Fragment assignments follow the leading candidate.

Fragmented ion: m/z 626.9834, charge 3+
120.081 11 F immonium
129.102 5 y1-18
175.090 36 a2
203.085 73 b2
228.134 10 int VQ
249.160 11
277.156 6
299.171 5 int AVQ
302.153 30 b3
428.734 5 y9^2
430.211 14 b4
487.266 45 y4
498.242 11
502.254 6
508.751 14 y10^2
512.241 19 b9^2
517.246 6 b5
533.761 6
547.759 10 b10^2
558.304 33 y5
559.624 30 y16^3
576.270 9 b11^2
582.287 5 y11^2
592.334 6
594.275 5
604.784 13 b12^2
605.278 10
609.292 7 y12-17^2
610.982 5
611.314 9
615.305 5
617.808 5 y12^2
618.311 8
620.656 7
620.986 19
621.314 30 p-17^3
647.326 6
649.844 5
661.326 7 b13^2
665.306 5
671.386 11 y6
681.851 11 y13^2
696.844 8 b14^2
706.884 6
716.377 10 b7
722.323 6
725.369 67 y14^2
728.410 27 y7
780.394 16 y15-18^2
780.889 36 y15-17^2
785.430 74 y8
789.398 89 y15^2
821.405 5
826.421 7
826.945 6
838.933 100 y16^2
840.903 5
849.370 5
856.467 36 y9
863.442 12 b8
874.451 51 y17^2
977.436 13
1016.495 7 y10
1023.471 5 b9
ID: MAVQSKAFC[Carbamidomethyl]AGGLAPGWK
How sure: 0.99
Alternative assignments: nothing close
PTMs: carbamidomethylation on C9
Molecular formula: C84H131N23O22S2
Precursor mass error: +0.2 ppm
Backbone bonds with an ion: 14 of 17

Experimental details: The sample: run type: standard. Frag. method: HCD. Origin: chemical peptide synthesis.